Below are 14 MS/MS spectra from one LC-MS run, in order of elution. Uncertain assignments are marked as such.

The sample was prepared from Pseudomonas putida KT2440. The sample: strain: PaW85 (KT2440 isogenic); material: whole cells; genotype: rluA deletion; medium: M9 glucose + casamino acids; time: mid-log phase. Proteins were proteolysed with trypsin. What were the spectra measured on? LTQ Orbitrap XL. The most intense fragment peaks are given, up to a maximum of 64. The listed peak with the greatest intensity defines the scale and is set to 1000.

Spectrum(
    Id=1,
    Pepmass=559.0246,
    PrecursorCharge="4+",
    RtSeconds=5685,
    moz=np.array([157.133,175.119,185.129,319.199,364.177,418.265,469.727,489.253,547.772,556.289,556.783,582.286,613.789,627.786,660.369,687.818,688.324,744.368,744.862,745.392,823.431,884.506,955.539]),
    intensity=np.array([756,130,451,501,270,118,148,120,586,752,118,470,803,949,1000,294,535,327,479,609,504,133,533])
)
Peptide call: NSHVYHLSVGC[Carbamidomethyl]PGYNQVTAK at M+2, strong
Formula: C97H147N29O30S
Theoretical neutral mass: 2230.0589 Da
Share of listed intensity explained: 37%
Bonds covered: 7 of 19
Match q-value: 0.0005
Organism: Pseudomonas putida
Measured neutral mass: 2232.069 Da (M+2 peak)
Peak labels:
m/z 319.199: y3
m/z 418.265: y4
m/z 469.727: b8 2+
m/z 489.253: y9 2+
m/z 547.772: b10 2+
m/z 627.786: b11 2+
m/z 660.369: y6
m/z 823.431: y7

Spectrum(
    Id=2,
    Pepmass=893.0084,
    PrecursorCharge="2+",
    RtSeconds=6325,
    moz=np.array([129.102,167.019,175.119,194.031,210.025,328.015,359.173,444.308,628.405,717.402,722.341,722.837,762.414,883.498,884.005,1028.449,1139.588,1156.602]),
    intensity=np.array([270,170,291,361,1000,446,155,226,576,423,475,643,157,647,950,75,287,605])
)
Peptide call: TLSVKVPAGVDTGDRIR at M+1, strong
Formula: C76H134N24O25
Theoretical neutral mass: 1782.9952 Da
Share of listed intensity explained: 52%
Bonds covered: 4 of 16
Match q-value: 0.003
Organism: Pseudomonas putida
Measured neutral mass: 1784.002 Da (M+1 peak)
Peak labels:
m/z 175.119: y1
m/z 444.308: y3
m/z 628.405: b6
m/z 717.402: y6
m/z 883.498: prec-H2O 2+
m/z 884.005: prec-NH3 2+
m/z 1139.588: y11-NH3
m/z 1156.602: y11

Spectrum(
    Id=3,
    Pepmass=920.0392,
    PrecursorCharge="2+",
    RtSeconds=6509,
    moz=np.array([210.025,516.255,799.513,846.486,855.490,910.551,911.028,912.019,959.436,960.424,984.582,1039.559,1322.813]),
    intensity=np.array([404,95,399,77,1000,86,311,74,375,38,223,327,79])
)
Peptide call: MVERPVVIDGQIVVRK at M+1, weak
Measured neutral mass: 1838.064 Da (M+1 peak)
Peak labels:
m/z 516.255: b4
m/z 799.513: y7
m/z 846.486: b15 2+
m/z 911.028: prec-NH3 2+
m/z 1039.559: b9
m/z 1322.813: y12

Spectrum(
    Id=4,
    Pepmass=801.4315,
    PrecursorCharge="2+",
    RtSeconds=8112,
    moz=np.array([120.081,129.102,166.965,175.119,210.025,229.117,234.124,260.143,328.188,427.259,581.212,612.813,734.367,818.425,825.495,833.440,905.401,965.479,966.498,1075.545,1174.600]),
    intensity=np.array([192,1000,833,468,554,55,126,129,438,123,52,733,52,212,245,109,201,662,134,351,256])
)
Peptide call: LDVVVNQVTISEER at M+1, very strong
Formula: C68H117N19O25
Theoretical neutral mass: 1599.8468 Da
Share of listed intensity explained: 27%
Bonds covered: 7 of 13
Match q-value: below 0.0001
Organism: Pseudomonas putida
Measured neutral mass: 1600.848 Da (M+1 peak)
Peak labels:
m/z 175.119: y1
m/z 229.117: b2
m/z 328.188: b3
m/z 427.259: b4
m/z 734.367: y6
m/z 833.440: y7
m/z 1075.545: y9
m/z 1174.600: y10

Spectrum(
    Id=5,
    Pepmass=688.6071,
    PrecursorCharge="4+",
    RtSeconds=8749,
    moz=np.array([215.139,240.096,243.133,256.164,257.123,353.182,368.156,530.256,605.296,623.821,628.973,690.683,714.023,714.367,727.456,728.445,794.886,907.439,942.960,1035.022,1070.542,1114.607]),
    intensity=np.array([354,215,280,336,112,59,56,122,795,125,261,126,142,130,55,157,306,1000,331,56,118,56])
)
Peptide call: IEQQLAALAPEHLQVLNESHMHSR, weak or IEQQLAALAPQHLEVLNESHMHSR, very weak
Measured neutral mass: 2750.399 Da
Peak labels, taking the likeliest candidate:
m/z 215.139: a2
m/z 243.133: b2
m/z 256.164: internal-LAA
m/z 257.123: internal-QQ
m/z 353.182: b3-H2O
m/z 530.256: y4
m/z 605.296: y10 2+
m/z 628.973: y16 3+
m/z 714.023: y19 3+
m/z 907.439: y15 2+
m/z 942.960: y16 2+
m/z 1035.022: y18 2+
m/z 1070.542: y19 2+

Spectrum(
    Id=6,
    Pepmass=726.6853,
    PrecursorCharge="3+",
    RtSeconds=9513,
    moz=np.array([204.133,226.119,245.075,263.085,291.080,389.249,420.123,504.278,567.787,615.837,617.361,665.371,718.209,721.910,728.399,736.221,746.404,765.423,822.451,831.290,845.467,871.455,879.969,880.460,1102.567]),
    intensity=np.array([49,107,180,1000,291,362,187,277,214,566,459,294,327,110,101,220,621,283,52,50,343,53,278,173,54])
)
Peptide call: C[Pyro-carbamidomethyl]FEDNSLVKEQVELDGKGK, moderate
Measured neutral mass: 2177.034 Da
Peak labels:
m/z 204.133: y2
m/z 245.075: internal-ED
m/z 263.085: a2
m/z 291.080: b2
m/z 389.249: y4
m/z 420.123: b3
m/z 504.278: y5
m/z 615.837: y11 2+
m/z 617.361: y6
m/z 665.371: y12 2+
m/z 718.209: b6-H2O
m/z 721.910: y13 2+
m/z 728.399: y7-H2O
m/z 736.221: b6
m/z 746.404: y7
m/z 765.423: y14 2+
m/z 822.451: y15 2+
m/z 831.290: b7-H2O
m/z 845.467: y8
m/z 871.455: y16-NH3 2+
m/z 879.969: y16 2+
m/z 1102.567: y10

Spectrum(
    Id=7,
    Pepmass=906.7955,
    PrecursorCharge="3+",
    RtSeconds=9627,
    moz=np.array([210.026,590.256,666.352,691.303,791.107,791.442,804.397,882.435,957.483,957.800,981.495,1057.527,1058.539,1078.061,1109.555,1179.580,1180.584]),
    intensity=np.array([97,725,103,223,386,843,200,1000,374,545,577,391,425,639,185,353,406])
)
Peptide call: GEFEVPRPQPLTGGAAQVTDYSLQR at M+2, strong
Formula: C119H186N34O39
Theoretical neutral mass: 2715.3616 Da
Share of listed intensity explained: 42%
Bonds covered: 6 of 24
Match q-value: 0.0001
Organism: Pseudomonas putida
Measured neutral mass: 2717.365 Da (M+2 peak)
Peak labels:
m/z 666.352: y5
m/z 804.397: b16 2+
m/z 882.435: y7
m/z 981.495: y8
m/z 1078.061: y20 2+
m/z 1109.555: y9
m/z 1180.584: y10

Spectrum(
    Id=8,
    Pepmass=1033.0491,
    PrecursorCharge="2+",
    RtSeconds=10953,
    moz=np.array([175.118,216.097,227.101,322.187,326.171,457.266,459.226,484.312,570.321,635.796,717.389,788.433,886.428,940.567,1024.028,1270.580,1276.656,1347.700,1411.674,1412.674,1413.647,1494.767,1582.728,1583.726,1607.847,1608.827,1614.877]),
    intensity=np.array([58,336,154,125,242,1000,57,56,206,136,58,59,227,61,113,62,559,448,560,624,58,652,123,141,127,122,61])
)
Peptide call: GVGDKLFAGTINQAGALEFR at M+1, strong
Formula: C92H146N26O28
Theoretical neutral mass: 2063.0800 Da
Share of listed intensity explained: 37%
Bonds covered: 6 of 19
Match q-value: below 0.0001
Organism: Pseudomonas putida
Measured neutral mass: 2064.084 Da (M+1 peak)
Peak labels:
m/z 175.118: y1
m/z 322.187: y2
m/z 570.321: b6
m/z 717.389: b7
m/z 788.433: b8
m/z 1024.028: prec-NH3 2+
m/z 1276.656: y12
m/z 1347.700: y13
m/z 1494.767: y14
m/z 1607.847: y15

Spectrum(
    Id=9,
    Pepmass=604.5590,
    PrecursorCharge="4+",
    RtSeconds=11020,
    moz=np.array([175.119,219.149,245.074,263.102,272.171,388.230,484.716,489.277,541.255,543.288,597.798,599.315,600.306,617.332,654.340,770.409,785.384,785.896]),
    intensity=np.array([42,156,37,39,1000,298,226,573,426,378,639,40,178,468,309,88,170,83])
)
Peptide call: KLC[Carbamidomethyl]DEHNALLIFDEVQTGVGR at M+1, moderate or ELC[Carbamidomethyl]DKHNALLIFDEVQTGVGR at M+1, very weak
Measured neutral mass: 2414.207 Da (M+1 peak)
Peak labels, taking the likeliest candidate:
m/z 175.119: y1
m/z 245.074: internal-DE
m/z 263.102: internal-FD
m/z 388.230: y4
m/z 484.716: b8 2+
m/z 489.277: y5
m/z 541.255: b9 2+
m/z 597.798: b10 2+
m/z 599.315: y6-H2O
m/z 600.306: y6-NH3
m/z 617.332: y6
m/z 654.340: b11 2+
m/z 785.384: b13 2+

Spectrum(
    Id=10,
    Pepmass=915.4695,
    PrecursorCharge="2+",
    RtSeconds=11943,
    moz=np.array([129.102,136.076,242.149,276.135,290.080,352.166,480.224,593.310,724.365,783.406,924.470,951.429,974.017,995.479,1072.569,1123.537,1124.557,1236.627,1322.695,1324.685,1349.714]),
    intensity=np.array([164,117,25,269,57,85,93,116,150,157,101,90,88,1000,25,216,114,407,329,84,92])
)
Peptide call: GFFQILQPDGTVSYTR at M+1, strong
Formula: C84H125N21O25
Theoretical neutral mass: 1827.9155 Da
Share of listed intensity explained: 68%
Bonds covered: 6 of 15
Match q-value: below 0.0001
Organism: Pseudomonas putida
Measured neutral mass: 1828.924 Da (M+1 peak)
Peak labels:
m/z 136.076: imm(Y)
m/z 242.149: internal-QI
m/z 276.135: internal-FQ
m/z 352.166: b3
m/z 480.224: b4
m/z 593.310: b5
m/z 783.406: y7
m/z 995.479: y9
m/z 1123.537: y10
m/z 1236.627: y11
m/z 1349.714: y12

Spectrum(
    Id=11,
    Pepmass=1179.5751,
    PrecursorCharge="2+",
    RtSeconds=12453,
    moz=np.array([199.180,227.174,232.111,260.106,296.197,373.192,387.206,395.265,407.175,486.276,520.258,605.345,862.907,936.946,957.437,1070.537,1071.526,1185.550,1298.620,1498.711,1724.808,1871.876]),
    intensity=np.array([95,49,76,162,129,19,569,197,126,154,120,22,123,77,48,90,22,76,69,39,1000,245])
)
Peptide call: LIC[Carbamidomethyl]VFPEAEIDLSTYHEHAL at M+1, strong
Formula: C107H161N25O33S
Theoretical neutral mass: 2356.1409 Da
Share of listed intensity explained: 85%
Bonds covered: 8 of 19
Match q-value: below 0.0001
Organism: Pseudomonas putida
Measured neutral mass: 2357.136 Da (M+1 peak)
Peak labels:
m/z 199.180: a2
m/z 227.174: b2
m/z 232.111: internal-C[Carbamidomethyl]V-CO
m/z 260.106: internal-C[Carbamidomethyl]V
m/z 373.192: internal-IC[Carbamidomethyl]V
m/z 387.206: b3
m/z 407.175: internal-C[Carbamidomethyl]VF
m/z 486.276: b4
m/z 520.258: internal-IC[Carbamidomethyl]VF
m/z 862.907: y15 2+
m/z 957.437: y8
m/z 1185.550: y10
m/z 1298.620: y11
m/z 1498.711: y13
m/z 1724.808: y15
m/z 1871.876: y16

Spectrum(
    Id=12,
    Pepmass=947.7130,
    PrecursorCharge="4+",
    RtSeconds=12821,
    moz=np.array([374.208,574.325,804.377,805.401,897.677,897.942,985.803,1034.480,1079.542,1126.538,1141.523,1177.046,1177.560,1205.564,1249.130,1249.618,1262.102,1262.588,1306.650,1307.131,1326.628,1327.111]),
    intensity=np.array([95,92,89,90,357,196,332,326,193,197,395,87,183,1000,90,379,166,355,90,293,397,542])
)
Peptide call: LSPIYLADYVELGAGTGVVHSSPAYGEDDFVTC[Carbamidomethyl]KR at M+1, weak
Measured neutral mass: 3786.823 Da (M+1 peak)
Peak labels:
m/z 374.208: internal-PIY
m/z 574.325: b5
m/z 1141.523: y21 2+
m/z 1177.046: y22 2+
m/z 1205.564: y23 2+
m/z 1262.102: y24 2+
m/z 1326.628: y25 2+

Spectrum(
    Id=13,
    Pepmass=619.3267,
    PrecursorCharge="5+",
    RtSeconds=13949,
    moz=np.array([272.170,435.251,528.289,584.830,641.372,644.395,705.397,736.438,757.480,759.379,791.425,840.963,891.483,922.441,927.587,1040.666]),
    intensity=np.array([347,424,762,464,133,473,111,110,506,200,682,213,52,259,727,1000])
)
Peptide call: KLNMGSQYLGAFTVGDQLLWGAAEPLRR at M+1, moderate or KLNMGSQYIGAFTVGDQLLWGAAEPLRR at M+1, very weak
Measured neutral mass: 3091.597 Da (M+1 peak)
Peak labels, taking the likeliest candidate:
m/z 435.251: y8 2+
m/z 528.289: y9 2+
m/z 584.830: y10 2+
m/z 641.372: y11 2+
m/z 705.397: y12 2+
m/z 759.379: b7
m/z 791.425: y14 2+
m/z 840.963: y15 2+
m/z 891.483: y16 2+
m/z 922.441: b8

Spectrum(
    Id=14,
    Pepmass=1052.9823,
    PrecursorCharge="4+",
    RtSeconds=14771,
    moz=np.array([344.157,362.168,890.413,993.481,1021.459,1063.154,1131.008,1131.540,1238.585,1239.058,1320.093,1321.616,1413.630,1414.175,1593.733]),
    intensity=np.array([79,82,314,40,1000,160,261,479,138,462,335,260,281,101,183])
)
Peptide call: GRMPVSDFMPYTWYNTPNIHFC[Carbamidomethyl]TFADFEELVHER at M+2, weak
Measured neutral mass: 4207.900 Da (M+2 peak)
Peak labels:
m/z 344.157: internal-PYT-H2O
m/z 362.168: internal-PYT
m/z 890.413: b8
m/z 1021.459: b9
m/z 1131.008: y18 2+
m/z 1238.585: y20 2+
m/z 1320.093: y21 2+
m/z 1593.733: y25 2+